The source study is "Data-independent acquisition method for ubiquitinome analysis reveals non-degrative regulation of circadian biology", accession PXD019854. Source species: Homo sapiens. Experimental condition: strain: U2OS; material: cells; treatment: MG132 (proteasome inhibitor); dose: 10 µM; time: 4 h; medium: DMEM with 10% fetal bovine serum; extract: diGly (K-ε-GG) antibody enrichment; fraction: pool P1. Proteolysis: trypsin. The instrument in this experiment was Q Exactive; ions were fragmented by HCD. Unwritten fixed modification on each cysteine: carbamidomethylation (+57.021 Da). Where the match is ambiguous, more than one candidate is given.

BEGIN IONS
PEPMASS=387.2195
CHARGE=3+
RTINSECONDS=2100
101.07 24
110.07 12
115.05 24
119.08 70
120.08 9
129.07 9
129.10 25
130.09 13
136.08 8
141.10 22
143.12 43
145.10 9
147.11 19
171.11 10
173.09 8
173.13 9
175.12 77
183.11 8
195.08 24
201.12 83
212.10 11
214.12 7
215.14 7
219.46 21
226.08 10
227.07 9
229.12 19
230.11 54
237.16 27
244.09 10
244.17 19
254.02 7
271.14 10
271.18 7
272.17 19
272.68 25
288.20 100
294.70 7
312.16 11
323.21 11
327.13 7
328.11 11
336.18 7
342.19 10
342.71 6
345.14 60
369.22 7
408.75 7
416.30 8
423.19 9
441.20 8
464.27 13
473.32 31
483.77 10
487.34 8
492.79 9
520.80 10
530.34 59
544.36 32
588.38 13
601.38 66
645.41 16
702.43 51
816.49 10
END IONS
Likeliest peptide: TQDLTAK(+114.04)LR - 99%
Elemental formula: C48H86N16O17
Precursor mass error: +0.8 ppm
Share of listed intensity explained: 40%
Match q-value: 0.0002
Source protein: Ankyrin repeat and LEM domain-containing protein 2 (ANKLE2, Q86XL3)
Position in protein: 306-314
Organism: Homo sapiens
Neutral mass: 1158.637 Da
Residues whose order the peaks leave open: T1-Q2
Annotation: imm. Q (101.07), y1 (175.12), b2-H2O (212.10), b2 (230.11), y2-NH3 (271.18), y2 (288.20), b3-H2O (327.13), b3-NH3 (328.11), y5-H2O(2+) (342.71), b3 (345.14), b4-NH3 (441.20), y8-H2O(2+) (520.80), y3 (530.34), y4 (601.38), y5 (702.43)